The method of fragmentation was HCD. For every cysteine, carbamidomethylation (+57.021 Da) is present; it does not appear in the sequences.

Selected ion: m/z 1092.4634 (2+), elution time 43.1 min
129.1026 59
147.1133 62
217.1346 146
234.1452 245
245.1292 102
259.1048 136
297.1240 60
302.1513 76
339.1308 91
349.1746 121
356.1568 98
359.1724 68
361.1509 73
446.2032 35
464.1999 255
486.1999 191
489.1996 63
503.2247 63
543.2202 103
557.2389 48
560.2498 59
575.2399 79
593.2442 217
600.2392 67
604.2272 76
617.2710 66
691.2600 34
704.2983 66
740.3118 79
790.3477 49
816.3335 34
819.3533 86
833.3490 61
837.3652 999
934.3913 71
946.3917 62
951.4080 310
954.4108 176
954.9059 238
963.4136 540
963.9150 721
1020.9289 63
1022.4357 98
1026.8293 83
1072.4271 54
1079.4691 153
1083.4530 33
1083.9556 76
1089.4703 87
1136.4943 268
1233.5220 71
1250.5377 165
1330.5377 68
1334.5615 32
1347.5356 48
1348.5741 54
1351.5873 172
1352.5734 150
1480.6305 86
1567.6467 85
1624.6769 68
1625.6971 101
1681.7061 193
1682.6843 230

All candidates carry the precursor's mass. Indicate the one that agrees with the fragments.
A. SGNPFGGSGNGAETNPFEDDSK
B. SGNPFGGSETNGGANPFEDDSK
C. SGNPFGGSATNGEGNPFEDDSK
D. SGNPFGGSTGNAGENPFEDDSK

B fits best. The matched b and y ions number 21 for A, 27 for B, 21 for C and 21 for D.

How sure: very strong, 99%
Identified fragments: 837.3652 -> y7, 963.9150 -> y19^2 M+1, 963.4136 -> y19^2, 951.4080 -> y8, 1136.4943 -> y11, 464.1999 -> y4, 234.1452 -> y2, 954.9059 -> y19-NH3^2, 593.2442 -> y5, 1681.7061 -> y17, 486.1999 -> b5-NH3, 954.4108 -> y19-H2O^2, 1351.5873 -> y13, 1250.5377 -> y12, 1079.4691 -> y10, 217.1346 -> int(PF-CO), 259.1048 -> b3, 349.1746 -> y3, 543.2202 -> b6-NH3, 245.1292 -> int(PF), 356.1568 -> b4, 1022.4357 -> y9, 339.1308 -> b4-NH3, 819.3533 -> y7-H2O, 1480.6305 -> y14, 1567.6467 -> y15, 740.3118 -> y6, 575.2399 -> y5-H2O, 604.2272 -> int(PFEDD), 302.1513 -> int(PFG), 1083.9556 -> prec-NH3^2, 934.3913 -> b10, 1233.5220 -> b14, 1624.6769 -> y16, 359.1724 -> int(NPF), 1330.5377 -> b15-NH3, 600.2392 -> b7-NH3, 617.2710 -> b7, 704.2983 -> b8, 489.1996 -> int(PFED), 503.2247 -> b5, 147.1133 -> y1, 833.3490 -> b9, 560.2498 -> b6, 129.1026 -> y1-H2O, 446.2032 -> int(PFGGS), 691.2600 -> int(PFEDDS), 1083.4530 -> prec-H2O^2, 1334.5615 -> y13-NH3